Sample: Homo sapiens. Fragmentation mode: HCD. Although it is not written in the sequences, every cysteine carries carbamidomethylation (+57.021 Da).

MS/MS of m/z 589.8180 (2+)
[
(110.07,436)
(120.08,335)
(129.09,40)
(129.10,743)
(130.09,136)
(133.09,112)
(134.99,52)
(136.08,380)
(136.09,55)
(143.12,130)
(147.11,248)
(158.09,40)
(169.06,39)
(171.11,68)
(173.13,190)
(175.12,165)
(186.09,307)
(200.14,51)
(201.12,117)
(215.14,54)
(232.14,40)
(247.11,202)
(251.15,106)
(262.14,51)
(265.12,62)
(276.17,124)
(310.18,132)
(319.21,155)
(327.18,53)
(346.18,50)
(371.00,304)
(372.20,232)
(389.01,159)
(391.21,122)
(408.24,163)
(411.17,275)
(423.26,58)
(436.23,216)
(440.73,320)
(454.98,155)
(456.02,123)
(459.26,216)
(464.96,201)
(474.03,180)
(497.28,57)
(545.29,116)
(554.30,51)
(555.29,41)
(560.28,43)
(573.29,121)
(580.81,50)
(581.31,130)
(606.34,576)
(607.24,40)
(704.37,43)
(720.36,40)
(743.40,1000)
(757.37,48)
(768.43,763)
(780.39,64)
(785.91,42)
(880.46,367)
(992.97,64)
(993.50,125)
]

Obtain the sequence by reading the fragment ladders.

Neutral mass 1177.621 Da (precursor m/z 589.8180, 2+).

y-ion series, C-terminus onward, starting at 19.018 (water plus a proton):
y1 175.12: +156.10 = R
y2 232.14: +57.02 = G
y ion 606.34: +374.20 = an unresolved gap
y ion 743.40: +137.06 = H
y ion 880.46: +137.06 = H
Spacing between the final y ion and MH+: 298.17 = an unresolved gap

We read the b series from the N-terminus, starting from a proton (1.007):
b2 186.09: +185.08 = a gap that could be A + N, or G + Q
b4 436.23: +250.14 = a gap that could be H + L/I
b5 573.29: +137.06 = H
b6 720.36: +147.07 = F

From b 186.09, y 880.46 and the neutral mass: 113.09 = L/I
From b 720.36, y 232.14 and the neutral mass: 227.14 = a gap that could be A + R, or L/I + N, or Q + V

The steps fix [gap 185.08]LHHF[gap 227.14]GR, where a mass stands for residues that they leave open. Each L may be isoleucine.

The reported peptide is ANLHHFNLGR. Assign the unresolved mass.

185.08: AN, 185.080 by calculation
227.14: NL, 227.127 by calculation
The peptide's calculated mass is 1177.610 Da.

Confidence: almost certain
Fragment ions:
mz,ion
743.40,y6+
606.34,y5+
110.07,H immonium
880.46,y7+
120.08,F immonium
440.73,y7++
186.09,b2+
372.20,y6++
436.23,b4+
175.12,y1+
408.24,a4+
143.12,internal LG-CO
581.31,precursor-NH3++
573.29,b5+
545.29,a5+
251.15,internal LH
171.11,internal LG
497.28,y8++
554.30,y9++
580.81,precursor-H2O++
232.14,y2+
158.09,a2+
720.36,b6+
169.06,b2-NH3+